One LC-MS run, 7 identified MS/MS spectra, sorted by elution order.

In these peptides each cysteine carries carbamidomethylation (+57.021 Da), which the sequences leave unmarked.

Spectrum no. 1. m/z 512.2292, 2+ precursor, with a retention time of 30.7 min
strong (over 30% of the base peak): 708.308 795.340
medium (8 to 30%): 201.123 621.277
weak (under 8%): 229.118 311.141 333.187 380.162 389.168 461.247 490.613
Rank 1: DLSSCQTGR
Estimated probability: 0.99
Could also be: none in contention
Modifications: only the fixed ones
Bonds covered: 5 of 8
Residues the ladder does not order: D1-L2, T7-R9
Peak labels:
- 201.123: a2
- 229.118: b2
- 311.141: y5++
- 333.187: y3
- 389.168: y7-H2O++
- 461.247: y4
- 621.277: y5
- 708.308: y6
- 795.340: y7

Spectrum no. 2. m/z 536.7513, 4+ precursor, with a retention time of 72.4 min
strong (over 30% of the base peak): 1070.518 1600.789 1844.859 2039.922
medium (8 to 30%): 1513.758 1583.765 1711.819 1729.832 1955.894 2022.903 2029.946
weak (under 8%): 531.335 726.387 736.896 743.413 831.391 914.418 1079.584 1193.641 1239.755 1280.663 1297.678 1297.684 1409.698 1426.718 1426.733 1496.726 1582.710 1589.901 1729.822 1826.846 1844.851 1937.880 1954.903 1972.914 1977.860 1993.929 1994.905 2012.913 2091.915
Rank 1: NGQDESSESNWQRPRPTR
Estimated probability: 0.90
Could also be: none in contention
Modifications: none
Bonds covered: 8 of 17
Residues the ladder does not order: S9-R18
Peak labels:
- 914.418: y15-NH3++
- 1079.584: y8-NH3
- 1280.663: y10-NH3
- 1297.684: y10
- 1409.698: y11-NH3
- 1426.733: y11
- 1496.726: y12-NH3
- 1513.758: y12
- 1583.765: y13-NH3
- 1600.789: y13
- 1711.819: y14-H2O
- 1729.832: y14
- 1826.846: y15-H2O
- 1844.859: y15
- 1954.903: y16-H2O
- 1955.894: y16-NH3
- 1972.914: y16
- 2012.913: y17-NH3
- 2029.946: y17

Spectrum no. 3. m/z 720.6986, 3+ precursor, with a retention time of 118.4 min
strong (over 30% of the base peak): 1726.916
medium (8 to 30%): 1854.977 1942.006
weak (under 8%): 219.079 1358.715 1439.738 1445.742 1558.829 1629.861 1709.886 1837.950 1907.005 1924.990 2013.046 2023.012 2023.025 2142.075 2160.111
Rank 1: M[Oxidation]ASQPALSSTSRPNNVTNLR
Estimated probability: 0.90
Could also be: none in contention
Modifications: oxidation on M1
Bonds covered: 8 of 19
Residues the ladder does not order: S9-R20
Peak labels:
- 219.079: b2
- 1358.715: y12
- 1445.742: y13
- 1558.829: y14
- 1629.861: y15
- 1709.886: y16-NH3
- 1726.916: y16
- 1837.950: y17-NH3
- 1854.977: y17
- 1924.990: y18-NH3
- 1942.006: y18
- 2013.046: y19

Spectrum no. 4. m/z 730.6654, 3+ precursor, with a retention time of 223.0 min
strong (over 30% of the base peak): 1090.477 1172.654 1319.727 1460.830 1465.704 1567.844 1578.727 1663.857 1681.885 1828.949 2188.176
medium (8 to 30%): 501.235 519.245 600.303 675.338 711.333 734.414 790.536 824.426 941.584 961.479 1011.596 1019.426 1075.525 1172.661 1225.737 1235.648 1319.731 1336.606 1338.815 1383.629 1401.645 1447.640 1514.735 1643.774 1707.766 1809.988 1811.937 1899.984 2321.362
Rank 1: [Gln->pyro-Glu]-QLEEEIENM[Oxidation]GGHLNAYTSR
Estimated probability: 0.90
Could also be: none in contention
Modifications: cyclisation to pyroglutamate on the N-terminus and oxidation on M9
Bonds covered: 7 of 18
Residues the ladder does not order: Q1-E4, I6-E7, N8-M9, N14-R19
Peak labels:
- 501.235: y9-NH3++
- 711.333: y6
- 824.426: y7
- 961.479: y8
- 1075.525: y10
- 1336.606: y12
- 1401.645: y13-CH4SO
- 1447.640: y13-H2O
- 1514.735: y14-CH4SO
- 1578.727: y14
- 1643.774: y15-CH4SO
- 1707.766: y15

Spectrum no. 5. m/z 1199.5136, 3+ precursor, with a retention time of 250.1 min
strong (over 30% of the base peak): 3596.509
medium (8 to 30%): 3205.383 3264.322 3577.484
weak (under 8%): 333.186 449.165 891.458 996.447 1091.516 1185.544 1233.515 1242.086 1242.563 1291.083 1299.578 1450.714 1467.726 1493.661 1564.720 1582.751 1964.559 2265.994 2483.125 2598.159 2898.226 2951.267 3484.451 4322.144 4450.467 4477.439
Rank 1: [Acetyl]-AYDGYSGGADDLSTYSSFDDSARFDSSRLDSAR
Estimated probability: 0.90
Could also be: none in contention
Modifications: acetylation on the N-terminus
Bonds covered: 10 of 32
Residues the ladder does not order: A1-D3, Y5-S6, G7-D10, S13-D19, S21-D25, S26-D30, S31-R33
Peak labels:
- 333.186: y3
- 449.165: b4
- 891.458: y8
- 1185.544: y21++
- 1242.086: y22++
- 1291.083: y23-NH3++
- 1299.578: y23++
- 1450.714: y13-NH3
- 1467.726: y13
- 1564.720: y14-H2O
- 1582.751: y14
- 2265.994: y20-NH3
- 2483.125: y22
- 2598.159: y23
- 2898.226: y27
- 3205.383: y30
- 3264.322: b30
- 3596.509: precursor

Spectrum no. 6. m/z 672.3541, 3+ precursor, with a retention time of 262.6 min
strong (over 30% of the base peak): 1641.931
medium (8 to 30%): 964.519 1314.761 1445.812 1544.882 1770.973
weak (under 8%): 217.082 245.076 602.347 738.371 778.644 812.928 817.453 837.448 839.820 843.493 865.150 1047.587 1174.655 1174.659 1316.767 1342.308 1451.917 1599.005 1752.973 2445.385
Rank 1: DEEPVEIRPIVSEFSLR
Estimated probability: 0.99
Could also be: none in contention
Modifications: none
Bonds covered: 9 of 16
Residues the ladder does not order: D1-E2, P9-I10, S12-R17
Peak labels:
- 217.082: a2
- 245.076: b2
- 602.347: y10++
- 738.371: y6
- 837.448: y7
- 1047.587: y9
- 1316.767: y11
- 1445.812: y12
- 1544.882: y13
- 1641.931: y14
- 1752.973: y15-H2O
- 1770.973: y15

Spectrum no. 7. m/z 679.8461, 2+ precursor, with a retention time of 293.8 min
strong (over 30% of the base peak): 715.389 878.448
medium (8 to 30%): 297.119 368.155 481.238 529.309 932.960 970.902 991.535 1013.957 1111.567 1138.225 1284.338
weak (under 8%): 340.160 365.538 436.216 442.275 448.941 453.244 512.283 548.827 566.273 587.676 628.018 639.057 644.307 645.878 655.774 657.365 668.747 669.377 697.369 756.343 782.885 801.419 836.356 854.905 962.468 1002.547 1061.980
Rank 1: [Gln->pyro-Glu]-QANALYWSPLGR
Estimated probability: 0.99
Could also be: none in contention
Modifications: cyclisation to pyroglutamate on the N-terminus
Bonds covered: 6 of 11
Residues the ladder does not order: Q1-N3, P9-R12
Peak labels:
- 297.119: b3
- 340.160: a4
- 368.155: b4
- 442.275: y4
- 453.244: a5
- 481.238: b5
- 512.283: y5-NH3
- 529.309: y5
- 644.307: b6
- 697.369: y6-H2O
- 715.389: y6
- 878.448: y7
- 991.535: y8

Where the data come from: Origin (species): Physcomitrium patens. Proteins were cut into peptides with trypsin. The mass spectrometer was LTQ Orbitrap Velos.